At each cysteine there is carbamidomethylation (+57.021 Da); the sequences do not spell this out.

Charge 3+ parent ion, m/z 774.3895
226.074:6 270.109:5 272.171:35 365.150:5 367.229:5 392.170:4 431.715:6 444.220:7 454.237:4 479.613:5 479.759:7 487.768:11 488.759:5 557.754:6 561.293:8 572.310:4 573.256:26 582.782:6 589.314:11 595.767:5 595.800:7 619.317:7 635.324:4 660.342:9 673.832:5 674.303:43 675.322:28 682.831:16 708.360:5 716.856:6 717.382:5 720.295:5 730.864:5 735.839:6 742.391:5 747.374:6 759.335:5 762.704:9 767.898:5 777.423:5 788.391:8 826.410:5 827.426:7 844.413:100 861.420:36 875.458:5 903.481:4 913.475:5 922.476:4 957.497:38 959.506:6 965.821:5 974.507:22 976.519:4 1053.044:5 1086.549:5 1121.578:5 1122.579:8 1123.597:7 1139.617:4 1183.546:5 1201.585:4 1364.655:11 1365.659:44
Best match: RFAVDASNLFNEIGLTEGDPR (0.99)
PTMs: none | Monoisotopic mass: 2320.1448 Da | Mass error: +0.8 ppm | Cleavages seen: 14 of 20 | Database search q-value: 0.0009 | Precursor neutral mass: 2320.147 Da | Specificity: one end was not made by the enzyme | Order not shown by the fragments: R1-D5, G18-D19, P20-R21
Explained peaks:
226.074 6 n/a
270.109 5 int. GDP
272.171 35 y2
365.150 5 n/a
367.229 5 n/a
392.170 4 n/a
431.715 6 n/a
444.220 7 y4
454.237 4 n/a
479.613 5 n/a
479.759 7 n/a
487.768 11 n/a
488.759 5 n/a
557.754 6 n/a
561.293 8 b10++
572.310 4 n/a
573.256 26 y5
582.782 6 n/a
589.314 11 b5
595.767 5 n/a
595.800 7 n/a
619.317 7 n/a
635.324 4 n/a
660.342 9 b6
673.832 5 b12-H2O++
674.303 43 y6
675.322 28 n/a
682.831 16 b12++
708.360 5 n/a
716.856 6 n/a
717.382 5 n/a
720.295 5 n/a
730.864 5 y13++
735.839 6 n/a
742.391 5 n/a
747.374 6 b7
759.335 5 n/a
762.704 9 n/a
767.898 5 b14++
777.423 5 n/a
788.391 8 n/a
826.410 5 y8-H2O
827.426 7 n/a
844.413 100 y8
861.420 36 b8
875.458 5 n/a
903.481 4 n/a
913.475 5 n/a
922.476 4 n/a
957.497 38 y9
959.506 6 n/a
965.821 5 n/a
974.507 22 b9
976.519 4 n/a
1053.044 5 n/a
1086.549 5 y10
1121.578 5 b10
1122.579 8 n/a
1123.597 7 n/a
1139.617 4 n/a
1183.546 5 y11-NH3
1201.585 4 n/a
1364.655 11 b12
1365.659 44 n/a

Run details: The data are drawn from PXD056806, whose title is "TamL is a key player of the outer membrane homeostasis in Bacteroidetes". Sampled organism(s): Flavobacterium johnsoniae. Recorded for this sample: medium: CYE medium. Enzymatic digestion was performed using trypsin. Instrument: timsTOF Pro.